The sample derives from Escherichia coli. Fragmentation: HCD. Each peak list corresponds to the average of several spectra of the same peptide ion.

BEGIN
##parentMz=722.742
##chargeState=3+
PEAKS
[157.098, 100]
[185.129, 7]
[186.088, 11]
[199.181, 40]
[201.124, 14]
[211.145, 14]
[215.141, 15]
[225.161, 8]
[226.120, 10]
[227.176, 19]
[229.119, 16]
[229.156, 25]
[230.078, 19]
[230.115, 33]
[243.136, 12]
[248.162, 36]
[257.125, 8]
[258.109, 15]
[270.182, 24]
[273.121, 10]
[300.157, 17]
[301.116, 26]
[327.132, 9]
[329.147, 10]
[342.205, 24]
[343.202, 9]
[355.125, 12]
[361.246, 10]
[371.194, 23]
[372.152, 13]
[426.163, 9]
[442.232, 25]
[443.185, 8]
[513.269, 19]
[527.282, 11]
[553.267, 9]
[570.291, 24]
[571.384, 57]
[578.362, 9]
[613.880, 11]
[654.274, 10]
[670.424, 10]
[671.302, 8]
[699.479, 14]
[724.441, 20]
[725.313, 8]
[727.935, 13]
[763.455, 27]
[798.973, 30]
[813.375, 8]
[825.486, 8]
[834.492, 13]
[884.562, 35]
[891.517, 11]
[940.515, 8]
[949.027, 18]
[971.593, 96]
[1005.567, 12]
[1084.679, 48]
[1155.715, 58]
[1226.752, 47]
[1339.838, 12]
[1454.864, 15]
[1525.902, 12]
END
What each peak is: 248.162 y2; 361.246 y3; 571.384 y5; 699.479 y6; 884.562 y8; 971.593 y9; 1084.679 y10; 1155.715 y11; 578.362 y11^2; 1226.752 y12; 613.880 y12^2; 1339.838 y13; 670.424 y13^2; 1454.864 y14; 727.935 y14^2; 1525.902 y15; 763.455 y15^2; 798.973 y16^2; 834.492 y17^2; 891.517 y18^2; 949.027 y19^2; 1005.567 y20^2; 157.098 b1; 270.182 b2; 570.291 b5; 229.156 y4-NH3^2; 825.486 y17-H2O^2; 940.515 y19-NH3^2; 553.267 b5-NH3; 185.129 LA internal; 186.088 NA internal; 199.181 LI-CO internal; 201.124 IS internal; 211.145 PL internal; 215.141 IT internal; 227.176 LI internal; 229.119 LD internal; 230.078 DN internal; 257.125 NAA internal; 258.109 AAD internal; 273.121 SGQ internal; 300.157 ADL internal; 301.116 DNA internal; 329.147 AAAD internal; 343.202 AAIS internal; 371.194 AADL internal; 372.152 DNAA internal
First choice: [Carbamyl]-LLDNAAADLAAISGQKPLITK
Estimated probability: 0.99
Not ruled out: nothing close
Modified residues: carbamylation on the N-terminus; Share of listed intensity explained: 82%; Cleavages seen: 17 of 20; Order not fixed by the main ion series: G14-Q15, P17-L18, T20-K21